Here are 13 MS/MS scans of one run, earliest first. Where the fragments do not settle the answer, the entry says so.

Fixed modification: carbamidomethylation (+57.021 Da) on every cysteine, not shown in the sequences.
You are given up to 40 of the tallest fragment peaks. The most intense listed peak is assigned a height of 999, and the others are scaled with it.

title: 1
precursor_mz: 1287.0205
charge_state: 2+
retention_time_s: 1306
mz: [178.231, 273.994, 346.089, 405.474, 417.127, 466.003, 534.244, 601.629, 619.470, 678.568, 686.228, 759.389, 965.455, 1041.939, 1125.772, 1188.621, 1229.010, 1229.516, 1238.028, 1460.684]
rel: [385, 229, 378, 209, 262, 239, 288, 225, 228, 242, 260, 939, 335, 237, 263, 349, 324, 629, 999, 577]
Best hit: DDDAET(ph)GLTDGEEKEEPKEEEK, toss-up or DDDAETGLT(ph)DGEEKEEPKEEEK, long shot
Too few site-determining ions to place the modification firmly.
Source protein: Synaptotagmin-1 (Syt1, P46096)
Precursor neutral mass: 2572.026 Da
Peak labels, taking the likeliest candidate:
534.24	y4
759.39	y6 +PK
1460.68	y12
1229.52	y21 2+
346.09	b3 +DDD
417.13	b4 +A
965.46	y17-H3PO4 2+
686.23	b7-H3PO4
1238.03	prec-H3PO4 2+

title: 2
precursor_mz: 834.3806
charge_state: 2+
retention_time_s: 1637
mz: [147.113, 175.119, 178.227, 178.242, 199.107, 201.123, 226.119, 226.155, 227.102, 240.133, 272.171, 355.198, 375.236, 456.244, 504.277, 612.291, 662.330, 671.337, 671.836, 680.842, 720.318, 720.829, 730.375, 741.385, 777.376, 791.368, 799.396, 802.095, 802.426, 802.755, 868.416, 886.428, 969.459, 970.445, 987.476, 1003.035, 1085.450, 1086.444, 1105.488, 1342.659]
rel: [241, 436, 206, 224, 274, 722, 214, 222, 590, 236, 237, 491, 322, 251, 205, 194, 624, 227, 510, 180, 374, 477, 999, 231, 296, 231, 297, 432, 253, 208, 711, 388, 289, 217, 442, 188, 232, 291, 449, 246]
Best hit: DIPEKTSS(ph)PEESIR, very likely
Theoretical neutral mass: 1666.7451 Da
Precursor error: +0.9 ppm
Matched intensity: 41%
Bonds covered: 6 of 13
Source protein: Talin-2 (Tln2, Q71LX4)
Precursor neutral mass: 1666.747 Da
Peak labels:
175.12	y1 +R
375.24	y3 +SI
504.28	y4 +E
730.38	y6 +PE
1085.45	y9 +TSS(ph)
720.32	y12 2+ +PEK
799.40	y7-H3PO4
886.43	y8-H3PO4
987.48	y9-H3PO4
671.34	y12-H3PO4 2+
201.12	a2
355.20	internal PEK
456.24	internal PEKT
1086.44	y9 13C

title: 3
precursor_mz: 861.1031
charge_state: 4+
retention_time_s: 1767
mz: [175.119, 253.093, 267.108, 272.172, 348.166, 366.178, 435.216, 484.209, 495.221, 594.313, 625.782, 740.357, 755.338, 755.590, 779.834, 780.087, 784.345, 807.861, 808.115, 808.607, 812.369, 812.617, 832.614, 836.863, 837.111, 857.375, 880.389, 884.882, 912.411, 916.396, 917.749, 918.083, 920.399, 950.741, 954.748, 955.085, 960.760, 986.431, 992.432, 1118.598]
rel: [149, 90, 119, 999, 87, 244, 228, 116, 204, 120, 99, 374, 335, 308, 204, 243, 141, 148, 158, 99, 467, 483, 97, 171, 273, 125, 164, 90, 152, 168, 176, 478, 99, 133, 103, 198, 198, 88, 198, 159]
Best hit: LDHELS(ph)LDRESEAGTGSSEHEDGEREGS(ph)PR, likely or LDHELSLDRES(ph)EAGTGSSEHEDGEREGS(ph)PR, long shot
Too few site-determining ions to place the modification firmly.
Source protein: DmX-like protein 2 (Dmxl2, Q8BPN8)
Precursor neutral mass: 3440.383 Da
Peak labels, taking the likeliest candidate:
175.12	y1 +R
272.17	y2 +P
484.21	y8 2+
366.18	b3 +LDH
495.22	b4 +E
435.22	y8-H3PO4 2+
625.78	y11-H3PO4 2+
884.88	y17-H3PO4 2+
920.40	y18-H3PO4 2+
348.17	b3-H2O

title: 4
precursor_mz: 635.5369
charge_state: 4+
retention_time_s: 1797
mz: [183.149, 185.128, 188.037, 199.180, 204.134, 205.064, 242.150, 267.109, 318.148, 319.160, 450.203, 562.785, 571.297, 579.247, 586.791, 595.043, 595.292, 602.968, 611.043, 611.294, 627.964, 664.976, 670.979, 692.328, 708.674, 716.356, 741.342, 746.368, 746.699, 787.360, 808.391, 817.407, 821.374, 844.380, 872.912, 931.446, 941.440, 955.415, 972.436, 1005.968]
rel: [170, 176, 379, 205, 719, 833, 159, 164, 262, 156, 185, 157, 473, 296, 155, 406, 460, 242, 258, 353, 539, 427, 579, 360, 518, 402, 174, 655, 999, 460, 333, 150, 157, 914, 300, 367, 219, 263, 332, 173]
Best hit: GM(ox)IIEHEGDRPAS(ph)KTEIEMDGK, likely or GM(ox)IIEHEGDRPASKT(ph)EIEMDGK, long shot
Too few site-determining ions to place the modification firmly.
Precursor neutral mass: 2538.118 Da
Peak labels, taking the likeliest candidate:
204.13	y2 +GK
319.16	y3 +D
450.20	y4 +M
579.25	y5 +E
692.33	y6 +I
821.37	y7 +E
741.34	y19 3+
205.06	b2 +GM(ox)
318.15	b3 +I
808.39	y15-H3PO4 2+
872.91	y16-H3PO4 2+
941.44	y17-H3PO4 2+
1005.97	y18-H3PO4 2+
972.44	b17-NH3 2+
611.04	prec-H3PO4 4+
611.29	prec-H3PO4 4+ 13C

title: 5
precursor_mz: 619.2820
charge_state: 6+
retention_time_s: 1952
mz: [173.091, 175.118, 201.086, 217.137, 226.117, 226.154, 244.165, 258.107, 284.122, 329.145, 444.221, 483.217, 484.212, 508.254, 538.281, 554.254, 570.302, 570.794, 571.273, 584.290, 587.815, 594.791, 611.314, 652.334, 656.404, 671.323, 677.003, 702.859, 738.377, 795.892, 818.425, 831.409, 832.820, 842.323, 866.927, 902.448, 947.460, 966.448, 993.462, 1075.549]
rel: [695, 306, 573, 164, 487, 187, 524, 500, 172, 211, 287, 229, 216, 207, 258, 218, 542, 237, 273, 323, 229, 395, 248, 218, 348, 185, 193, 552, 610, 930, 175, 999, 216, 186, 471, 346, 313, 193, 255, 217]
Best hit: AEGAGTEEEGT(ph)PKESEPQAAADATEVKESTEEKPK, toss-up or AEGAGTEEEGTPKES(ph)EPQAAADATEVKESTEEKPK, long shot or AEGAGT(ph)EEEGTPKESEPQAAADATEVKESTEEKPK, long shot
Too few site-determining ions to place the modification firmly.
Source protein: Brain acid soluble protein 1 (Basp1, Q91XV3)
Precursor neutral mass: 3709.648 Da
Peak labels, taking the likeliest candidate:
244.17	y2 +PK
818.43	y7
947.46	y8 +E
1075.55	y9 +K
538.28	y9 2+
587.82	y10 2+ +V
652.33	y11 2+ +E
702.86	y12 2+ +T
738.38	y13 2+ +A
795.89	y14 2+ +D
831.41	y15 2+ +A
866.93	y16 2+ +A
902.45	y17 2+ +A
677.00	y19 3+ +PQ
201.09	b2 +AE
258.11	b3 +G
329.15	b4 +A
226.15	y2-H2O
832.82	b16-H2O 2+
173.09	a2
226.12	internal PQ
554.25	internal PQAAAD

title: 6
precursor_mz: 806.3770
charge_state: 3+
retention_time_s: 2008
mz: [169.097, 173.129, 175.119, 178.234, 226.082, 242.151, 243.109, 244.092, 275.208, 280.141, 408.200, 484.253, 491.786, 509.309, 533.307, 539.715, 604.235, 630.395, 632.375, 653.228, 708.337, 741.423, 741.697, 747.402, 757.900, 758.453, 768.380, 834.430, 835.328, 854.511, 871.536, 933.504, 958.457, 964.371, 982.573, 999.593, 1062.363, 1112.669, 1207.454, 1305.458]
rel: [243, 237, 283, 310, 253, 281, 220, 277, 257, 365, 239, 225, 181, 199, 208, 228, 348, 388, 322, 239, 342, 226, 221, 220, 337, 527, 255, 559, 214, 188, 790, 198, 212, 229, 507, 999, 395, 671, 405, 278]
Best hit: AAHQES(ph)DNENEIQIQNQLKK, near certain
Theoretical neutral mass: 2416.1020 Da
Precursor error: +3.0 ppm
Matched intensity: 66%
Bonds covered: 9 of 19
Source protein: Zinc finger MYM-type protein 4 (Zmym4, A2A791)
Precursor neutral mass: 2416.109 Da
Peak labels:
275.21	y2 +KK
630.40	y5 +NQL
758.45	y6 +Q
871.54	y7 +I
999.59	y8 +Q
1112.67	y9 +I
280.14	b3 +AAH
408.20	b4 +Q
1062.36	b9
653.23	b11 2+ +NE
741.42	y6-NH3
854.51	y7-NH3
982.57	y8-NH3
491.79	y8-NH3 2+
835.33	b8-H3PO4
964.37	b9-H3PO4
539.72	b10-H3PO4 2+
1207.45	b11-H3PO4
604.24	b11-H3PO4 2+
226.08	internal NE-H2O
242.15	internal IQ
243.11	internal QN
244.09	internal NE
484.25	internal QIQN

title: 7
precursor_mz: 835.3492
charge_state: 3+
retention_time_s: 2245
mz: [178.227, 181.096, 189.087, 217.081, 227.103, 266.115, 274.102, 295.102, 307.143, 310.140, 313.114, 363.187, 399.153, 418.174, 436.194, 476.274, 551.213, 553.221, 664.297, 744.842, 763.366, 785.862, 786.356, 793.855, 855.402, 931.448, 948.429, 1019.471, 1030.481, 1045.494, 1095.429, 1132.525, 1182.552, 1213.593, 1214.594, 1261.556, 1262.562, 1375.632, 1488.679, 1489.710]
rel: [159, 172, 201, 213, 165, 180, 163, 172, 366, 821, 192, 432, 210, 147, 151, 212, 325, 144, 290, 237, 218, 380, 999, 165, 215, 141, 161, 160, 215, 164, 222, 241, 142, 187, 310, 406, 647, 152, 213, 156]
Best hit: ESNSNQCVYAAHNS(ph)VVIDECK, very likely
Theoretical neutral mass: 2503.0145 Da
Precursor error: +4.5 ppm
Matched intensity: 23%
Bonds covered: 5 of 20
Precursor neutral mass: 2503.026 Da
Peak labels:
307.14	y2 +CK
551.21	y4 +DE
664.30	y5 +I
763.37	y6 +V
217.08	b2 +ES
418.17	y3-H2O
931.45	y8-H3PO4
1045.49	y9-H3PO4
1182.55	y10-H3PO4
313.11	b3-H2O
189.09	a2

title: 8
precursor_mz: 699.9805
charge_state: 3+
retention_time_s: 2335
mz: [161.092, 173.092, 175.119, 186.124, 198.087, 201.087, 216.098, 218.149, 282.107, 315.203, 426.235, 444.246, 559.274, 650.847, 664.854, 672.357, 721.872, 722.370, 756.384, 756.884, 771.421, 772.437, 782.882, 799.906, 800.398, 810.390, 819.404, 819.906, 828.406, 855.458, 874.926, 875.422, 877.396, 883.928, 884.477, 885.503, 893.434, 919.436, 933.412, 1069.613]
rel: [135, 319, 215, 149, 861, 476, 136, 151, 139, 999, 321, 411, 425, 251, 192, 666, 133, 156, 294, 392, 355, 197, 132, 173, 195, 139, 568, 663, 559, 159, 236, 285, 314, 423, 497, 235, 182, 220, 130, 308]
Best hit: GSAEGSS(ph)DEEGKLVIDEPAK, very likely or GSAEGS(ph)SDEEGKLVIDEPAK, long shot
Too few site-determining ions to place the modification firmly.
Theoretical neutral mass: 2096.9151 Da
Precursor error: +2.2 ppm
Matched intensity: 60%
Bonds covered: 10 of 19
Source protein: Hepatoma-derived growth factor (Hdgf, P51859)
Precursor neutral mass: 2096.920 Da
Peak labels, taking the likeliest candidate:
218.15	y2 +AK
315.20	y3 +P
444.25	y4 +E
559.27	y5 +D
672.36	y6 +I
771.42	y7 +V
1069.61	y10 +GKL
721.87	y13 2+ +DEE
877.40	y16 2+ +GSS(ph)
216.10	b3 +GSA
426.24	y4-H2O
756.38	y14-H3PO4 2+
799.91	y15-H3PO4 2+
828.41	y16-H3PO4 2+
933.41	y17-NH3 2+
198.09	b3-H2O
173.09	internal AE-CO
186.12	internal GK
201.09	internal AE
722.37	y13 2+ 13C
756.88	y14-H3PO4 2+ 13C

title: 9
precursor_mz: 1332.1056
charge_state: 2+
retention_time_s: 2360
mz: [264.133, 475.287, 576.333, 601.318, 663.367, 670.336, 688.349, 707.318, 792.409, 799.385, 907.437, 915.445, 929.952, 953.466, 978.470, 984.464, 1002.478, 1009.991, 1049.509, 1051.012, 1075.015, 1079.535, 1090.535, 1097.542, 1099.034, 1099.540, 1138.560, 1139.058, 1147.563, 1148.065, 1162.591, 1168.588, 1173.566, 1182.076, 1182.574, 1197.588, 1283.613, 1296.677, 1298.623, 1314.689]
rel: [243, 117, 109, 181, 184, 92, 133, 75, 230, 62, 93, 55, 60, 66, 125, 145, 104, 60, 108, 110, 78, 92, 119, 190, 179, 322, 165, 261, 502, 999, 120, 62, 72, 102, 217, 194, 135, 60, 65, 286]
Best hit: MAS(ph)PPPSGPPSAAHTPFHQSPVEEK, very likely
Theoretical neutral mass: 2662.1887 Da
Precursor error: +3.0 ppm
Matched intensity: 56%
Bonds covered: 8 of 24
Source protein: Microtubule-associated protein 1A (Map1a, Q9QYR6)
Precursor neutral mass: 2662.197 Da
Peak labels:
601.32	y5
688.35	y6 +S
953.47	y8 +HQ
1197.59	y10 +PF
1298.62	y11 +T
929.95	y17 2+
1099.03	y21 2+
1147.56	y22 2+ +P
670.34	y6-H2O
799.39	y7-NH3
1138.56	y22-H2O 2+
1182.08	y23-H3PO4 2+
707.32	b8-H3PO4
1099.54	y21 2+ 13C
1139.06	y22-H2O 2+ 13C
1148.07	y22 2+ 13C
1182.57	y23-H3PO4 2+ 13C

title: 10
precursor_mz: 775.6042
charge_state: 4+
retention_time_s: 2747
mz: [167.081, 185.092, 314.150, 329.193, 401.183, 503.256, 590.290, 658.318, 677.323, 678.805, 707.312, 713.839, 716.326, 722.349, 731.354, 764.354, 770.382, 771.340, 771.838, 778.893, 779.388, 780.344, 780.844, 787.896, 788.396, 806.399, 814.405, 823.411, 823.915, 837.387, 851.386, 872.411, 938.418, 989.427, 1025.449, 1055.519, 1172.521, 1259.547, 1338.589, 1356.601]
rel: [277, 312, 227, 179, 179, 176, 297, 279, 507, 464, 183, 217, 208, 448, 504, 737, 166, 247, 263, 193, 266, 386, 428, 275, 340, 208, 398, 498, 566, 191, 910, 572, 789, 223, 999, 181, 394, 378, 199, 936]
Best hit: SS(ph)PKEELHPTASSQLAPSFSSSSSSSSGPR, toss-up or S(ph)SPKEELHPTASSQLAPSFSSSSSSSSGPR, long shot or SSPKEELHPTAS(ph)SQLAPSFSSSSSSSSGPR, long shot or SSPKEELHPT(ph)ASSQLAPSFSSSSSSSSGPR, long shot
Too few site-determining ions to place the modification firmly.
Source protein: Signal-induced proliferation-associated 1-like protein 1 (Sipa1l1, Q8C0T5)
Precursor neutral mass: 3098.388 Da
Peak labels, taking the likeliest candidate:
329.19	y3 +GPR
503.26	y5 +SS
590.29	y6 +S
677.32	y7 +S
764.35	y8 +S
851.39	y9 +S
938.42	y10 +S
1025.45	y11 +S
1172.52	y12 +F
1259.55	y13 +S
1356.60	y14 +P
678.81	y14 2+
780.34	b14 2+
872.41	b16 2+ +LA
1338.59	y14-H2O
707.31	b13-H2O 2+
731.35	b14-H3PO4 2+
787.90	b15-H3PO4 2+
823.41	b16-H3PO4 2+
771.34	prec-NH3 4+
167.08	internal PS-H2O
185.09	internal PS
780.84	b14 2+ 13C
788.40	b15-H3PO4 2+ 13C
823.92	b16-H3PO4 2+ 13C

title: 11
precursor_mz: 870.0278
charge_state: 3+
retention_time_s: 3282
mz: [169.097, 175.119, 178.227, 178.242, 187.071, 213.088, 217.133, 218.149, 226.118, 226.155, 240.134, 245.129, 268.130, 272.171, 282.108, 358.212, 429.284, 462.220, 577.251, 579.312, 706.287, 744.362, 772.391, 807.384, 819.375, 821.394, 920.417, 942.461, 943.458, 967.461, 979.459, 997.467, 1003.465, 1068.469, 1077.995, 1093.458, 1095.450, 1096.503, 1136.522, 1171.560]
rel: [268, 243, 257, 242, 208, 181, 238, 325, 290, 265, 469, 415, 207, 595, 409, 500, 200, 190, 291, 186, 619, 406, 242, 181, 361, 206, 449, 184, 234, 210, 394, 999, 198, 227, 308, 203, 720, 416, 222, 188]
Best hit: GSLPPAALESSDS(ph)TNT(ph)TIEDEDAK, long shot or GSLPPAALESS(ph)DS(ph)TNTTIEDEDAK, long shot or GSLPPAALESSDS(ph)T(ph)NTTIEDEDAK, long shot or GSLPPAALESS(ph)DST(ph)NTTIEDEDAK, long shot
Too few site-determining ions to place the modification firmly.
Precursor neutral mass: 2607.062 Da
Peak labels, taking the likeliest candidate:
218.15	y2 +AK
462.22	y4 +ED
577.25	y5 +D
706.29	y6 +E
819.38	y7 +I
920.42	y8 +T
1003.47	y9-H3PO4
240.13	b3-H2O
579.31	internal PPAALE

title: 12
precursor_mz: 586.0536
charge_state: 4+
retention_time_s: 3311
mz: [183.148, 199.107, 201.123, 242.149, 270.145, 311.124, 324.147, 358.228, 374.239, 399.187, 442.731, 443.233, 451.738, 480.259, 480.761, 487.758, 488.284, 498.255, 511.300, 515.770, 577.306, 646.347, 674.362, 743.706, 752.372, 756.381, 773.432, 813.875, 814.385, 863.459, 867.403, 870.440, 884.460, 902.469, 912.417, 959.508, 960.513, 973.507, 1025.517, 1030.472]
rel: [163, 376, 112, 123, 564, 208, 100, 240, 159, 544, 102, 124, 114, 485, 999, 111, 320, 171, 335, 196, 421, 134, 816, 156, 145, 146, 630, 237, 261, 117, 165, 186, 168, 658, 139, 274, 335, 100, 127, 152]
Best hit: LGLMRDDTLHETEDVKEAIR, toss-up
Precursor neutral mass: 2340.185 Da
Peak labels:
488.28	y4
358.23	y6 2+ +VK
959.51	y8 +ED
480.26	y8 2+
813.88	b14 2+

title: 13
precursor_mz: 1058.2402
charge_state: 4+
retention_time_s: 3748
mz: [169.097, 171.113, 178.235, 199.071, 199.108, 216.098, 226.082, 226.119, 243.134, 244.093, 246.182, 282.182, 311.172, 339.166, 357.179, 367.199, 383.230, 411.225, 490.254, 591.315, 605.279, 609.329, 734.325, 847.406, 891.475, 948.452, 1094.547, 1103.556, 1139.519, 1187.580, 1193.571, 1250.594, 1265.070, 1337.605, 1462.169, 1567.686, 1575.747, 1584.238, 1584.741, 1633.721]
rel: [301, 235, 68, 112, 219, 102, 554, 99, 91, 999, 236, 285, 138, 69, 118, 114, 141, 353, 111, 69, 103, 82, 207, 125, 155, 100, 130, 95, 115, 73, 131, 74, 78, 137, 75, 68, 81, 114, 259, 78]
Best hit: ENIPT(ph)PALEPQTTVIHNPDGNKESTESSNTTIEDEDVK, long shot or ENIPTPALEPQTTVIHNPDGNKES(ph)TESSNTTIEDEDVK, long shot or ENIPTPALEPQTT(ph)VIHNPDGNKESTESSNTTIEDEDVK, long shot or ENIPTPALEPQT(ph)TVIHNPDGNKESTESSNTTIEDEDVK, long shot
Too few site-determining ions to place the modification firmly.
Precursor neutral mass: 4228.932 Da
Peak labels, taking the likeliest candidate:
246.18	y2 +VK
490.25	y4 +ED
605.28	y5 +D
734.33	y6 +E
847.41	y7 +I
948.45	y8 +T
1250.59	y11 +SNT
1337.61	y12 +S
1567.69	y14 +TE
244.09	b2 +EN
357.18	b3 +I
1265.07	y23-NH3 2+
1584.24	y29-H2O 2+
1584.74	y29-NH3 2+
226.08	b2-H2O
339.17	b3-H2O
216.10	a2
169.10	internal PA
226.12	internal PQ
243.13	internal LE
282.18	internal PAL
411.23	internal PALE

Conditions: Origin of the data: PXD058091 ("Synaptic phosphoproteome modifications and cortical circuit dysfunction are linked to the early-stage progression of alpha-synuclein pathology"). Species of origin: Mus musculus. The sample: strain: C57; material: sensorimotor cortex homogenate; treatment: alpha-synuclein preformed fibrils; time: 3 months post-injection; extract: phosphopeptide enrichment (PolyMAC). Protease used: trypsin. Fragment spectra were generated by HCD and measured on Orbitrap Fusion Lumos.